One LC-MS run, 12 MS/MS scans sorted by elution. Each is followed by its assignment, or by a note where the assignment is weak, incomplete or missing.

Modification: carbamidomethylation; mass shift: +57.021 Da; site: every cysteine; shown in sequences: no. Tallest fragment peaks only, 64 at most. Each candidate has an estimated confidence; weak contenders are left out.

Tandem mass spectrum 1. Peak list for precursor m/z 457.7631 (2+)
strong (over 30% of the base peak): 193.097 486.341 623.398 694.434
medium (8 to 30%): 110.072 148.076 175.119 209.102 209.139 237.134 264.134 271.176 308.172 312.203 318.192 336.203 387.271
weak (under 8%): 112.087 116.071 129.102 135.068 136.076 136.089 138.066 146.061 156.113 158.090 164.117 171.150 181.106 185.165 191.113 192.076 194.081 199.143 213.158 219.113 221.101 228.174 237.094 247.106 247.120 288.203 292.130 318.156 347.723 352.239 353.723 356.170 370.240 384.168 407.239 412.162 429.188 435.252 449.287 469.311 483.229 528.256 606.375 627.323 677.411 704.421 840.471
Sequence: [Acetyl]-MAPSVVLR (0.35)
Matched peaks:
175.119 y1
288.203 y2
387.271 y3
486.341 y4
429.188 b4
528.256 b5
627.323 b6
158.090 y1-NH3
271.176 y2-NH3
370.240 y3-NH3
469.311 y4-NH3
146.061 a1
112.087 immonium R-NH3

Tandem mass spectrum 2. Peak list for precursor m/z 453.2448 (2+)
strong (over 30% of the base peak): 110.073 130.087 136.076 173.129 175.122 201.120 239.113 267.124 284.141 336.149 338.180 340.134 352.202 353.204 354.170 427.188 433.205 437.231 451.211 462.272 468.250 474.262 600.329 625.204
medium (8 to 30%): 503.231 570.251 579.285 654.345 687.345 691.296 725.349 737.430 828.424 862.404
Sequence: no confident match

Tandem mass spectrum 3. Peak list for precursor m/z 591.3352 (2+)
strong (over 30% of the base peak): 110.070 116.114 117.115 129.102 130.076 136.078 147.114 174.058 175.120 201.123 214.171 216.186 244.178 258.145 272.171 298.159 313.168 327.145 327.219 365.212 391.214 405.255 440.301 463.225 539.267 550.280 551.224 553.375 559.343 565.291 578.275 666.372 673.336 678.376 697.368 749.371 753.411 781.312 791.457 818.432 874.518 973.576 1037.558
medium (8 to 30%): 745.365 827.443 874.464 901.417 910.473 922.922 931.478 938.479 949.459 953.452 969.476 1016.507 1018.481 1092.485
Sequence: unknown

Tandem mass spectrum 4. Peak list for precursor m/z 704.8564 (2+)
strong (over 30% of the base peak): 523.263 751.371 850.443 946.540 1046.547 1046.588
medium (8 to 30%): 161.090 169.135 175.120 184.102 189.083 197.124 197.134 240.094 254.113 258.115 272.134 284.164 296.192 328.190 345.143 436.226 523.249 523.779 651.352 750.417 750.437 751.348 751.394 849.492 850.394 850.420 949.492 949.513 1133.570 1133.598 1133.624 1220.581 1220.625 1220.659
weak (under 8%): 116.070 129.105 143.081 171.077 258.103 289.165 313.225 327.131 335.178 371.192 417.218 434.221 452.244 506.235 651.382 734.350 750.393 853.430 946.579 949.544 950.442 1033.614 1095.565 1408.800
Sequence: none found

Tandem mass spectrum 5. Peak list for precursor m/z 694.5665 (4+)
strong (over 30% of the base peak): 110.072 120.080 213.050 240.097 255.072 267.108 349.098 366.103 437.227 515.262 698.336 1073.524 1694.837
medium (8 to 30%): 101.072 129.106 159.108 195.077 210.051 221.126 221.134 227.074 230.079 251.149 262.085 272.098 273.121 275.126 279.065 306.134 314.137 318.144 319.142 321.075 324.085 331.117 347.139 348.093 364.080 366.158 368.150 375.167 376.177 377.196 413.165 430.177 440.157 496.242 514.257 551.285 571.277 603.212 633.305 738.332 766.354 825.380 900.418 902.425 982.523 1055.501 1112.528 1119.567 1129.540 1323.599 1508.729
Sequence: none found

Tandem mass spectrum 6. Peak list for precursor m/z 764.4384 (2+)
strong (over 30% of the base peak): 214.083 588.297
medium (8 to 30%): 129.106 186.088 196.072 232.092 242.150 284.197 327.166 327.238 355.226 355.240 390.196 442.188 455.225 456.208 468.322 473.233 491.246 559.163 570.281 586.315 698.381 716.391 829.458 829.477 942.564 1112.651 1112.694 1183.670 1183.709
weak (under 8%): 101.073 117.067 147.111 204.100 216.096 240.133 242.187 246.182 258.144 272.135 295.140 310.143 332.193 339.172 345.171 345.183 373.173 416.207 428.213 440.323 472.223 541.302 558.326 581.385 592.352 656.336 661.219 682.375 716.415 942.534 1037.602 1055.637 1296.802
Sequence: LSQKELLGPSEAKK (0.80)
Matched peaks:
147.111 y1
716.391 y7
829.477 y8
942.564 y9
586.315 b5
698.381 y7-H2O
682.375 b6-NH3
558.326 a5

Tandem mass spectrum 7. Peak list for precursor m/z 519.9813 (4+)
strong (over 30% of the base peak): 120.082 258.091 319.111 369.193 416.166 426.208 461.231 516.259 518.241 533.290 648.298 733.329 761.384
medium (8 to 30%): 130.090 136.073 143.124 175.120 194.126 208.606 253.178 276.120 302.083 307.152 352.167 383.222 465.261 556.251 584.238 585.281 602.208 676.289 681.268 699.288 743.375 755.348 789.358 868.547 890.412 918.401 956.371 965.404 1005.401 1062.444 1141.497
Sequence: no confident match

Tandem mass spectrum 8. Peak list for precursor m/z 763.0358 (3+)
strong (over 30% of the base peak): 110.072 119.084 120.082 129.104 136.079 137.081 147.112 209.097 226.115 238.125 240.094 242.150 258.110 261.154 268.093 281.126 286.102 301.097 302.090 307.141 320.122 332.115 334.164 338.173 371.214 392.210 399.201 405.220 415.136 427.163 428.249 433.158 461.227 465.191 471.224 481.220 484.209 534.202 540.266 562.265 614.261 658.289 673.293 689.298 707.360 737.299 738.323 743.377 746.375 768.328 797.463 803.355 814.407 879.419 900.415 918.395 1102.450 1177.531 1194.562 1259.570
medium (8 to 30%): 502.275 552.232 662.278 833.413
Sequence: none found

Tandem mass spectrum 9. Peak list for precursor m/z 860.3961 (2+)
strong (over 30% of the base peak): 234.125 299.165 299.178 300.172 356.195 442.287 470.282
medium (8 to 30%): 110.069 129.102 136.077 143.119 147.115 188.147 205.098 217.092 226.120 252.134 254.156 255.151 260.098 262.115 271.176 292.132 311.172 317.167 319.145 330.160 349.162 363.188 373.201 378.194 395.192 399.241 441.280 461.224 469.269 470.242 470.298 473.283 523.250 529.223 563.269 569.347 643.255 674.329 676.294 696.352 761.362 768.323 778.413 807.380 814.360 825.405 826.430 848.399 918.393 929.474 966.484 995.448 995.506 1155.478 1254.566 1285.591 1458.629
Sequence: no peptide assigned

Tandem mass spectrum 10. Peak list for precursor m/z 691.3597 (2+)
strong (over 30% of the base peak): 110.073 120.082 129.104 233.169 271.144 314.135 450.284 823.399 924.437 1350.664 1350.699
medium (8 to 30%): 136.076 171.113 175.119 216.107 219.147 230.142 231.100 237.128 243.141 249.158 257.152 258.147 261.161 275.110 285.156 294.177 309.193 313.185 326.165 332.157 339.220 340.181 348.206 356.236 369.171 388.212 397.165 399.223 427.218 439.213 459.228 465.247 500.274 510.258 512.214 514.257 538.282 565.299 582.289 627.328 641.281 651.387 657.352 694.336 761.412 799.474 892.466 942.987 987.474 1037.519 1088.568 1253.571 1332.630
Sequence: unknown

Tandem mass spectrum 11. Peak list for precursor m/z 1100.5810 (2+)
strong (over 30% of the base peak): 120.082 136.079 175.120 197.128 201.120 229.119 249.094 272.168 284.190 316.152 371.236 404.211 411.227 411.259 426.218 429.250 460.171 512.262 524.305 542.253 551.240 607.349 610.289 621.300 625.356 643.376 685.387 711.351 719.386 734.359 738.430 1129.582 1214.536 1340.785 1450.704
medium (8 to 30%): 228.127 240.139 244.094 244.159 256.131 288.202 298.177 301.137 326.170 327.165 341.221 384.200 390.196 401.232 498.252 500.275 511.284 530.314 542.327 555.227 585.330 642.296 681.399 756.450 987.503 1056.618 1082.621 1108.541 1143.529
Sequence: none found

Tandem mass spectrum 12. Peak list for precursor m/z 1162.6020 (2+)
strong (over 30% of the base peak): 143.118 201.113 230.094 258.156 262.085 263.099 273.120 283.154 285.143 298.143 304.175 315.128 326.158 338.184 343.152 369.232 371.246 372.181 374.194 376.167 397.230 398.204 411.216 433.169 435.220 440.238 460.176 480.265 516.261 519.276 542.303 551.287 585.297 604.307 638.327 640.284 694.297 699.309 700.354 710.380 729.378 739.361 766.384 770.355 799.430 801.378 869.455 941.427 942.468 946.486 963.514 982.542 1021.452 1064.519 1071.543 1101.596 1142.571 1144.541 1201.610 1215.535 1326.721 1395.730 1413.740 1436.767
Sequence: not identified

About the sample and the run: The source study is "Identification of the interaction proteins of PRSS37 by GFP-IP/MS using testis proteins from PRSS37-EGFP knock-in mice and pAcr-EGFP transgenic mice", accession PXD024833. The analysed material came from Mus musculus. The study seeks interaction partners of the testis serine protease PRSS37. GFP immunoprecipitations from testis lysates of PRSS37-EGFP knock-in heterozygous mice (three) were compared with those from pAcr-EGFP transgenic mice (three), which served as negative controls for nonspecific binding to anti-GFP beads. Recorded for this sample: material: testis; genotype: PRSS37-EGFP knock-in heterozygous; extract: anti-GFP immunoprecipitation. Digestion protease: trypsin. Instrument = TripleTOF 5600.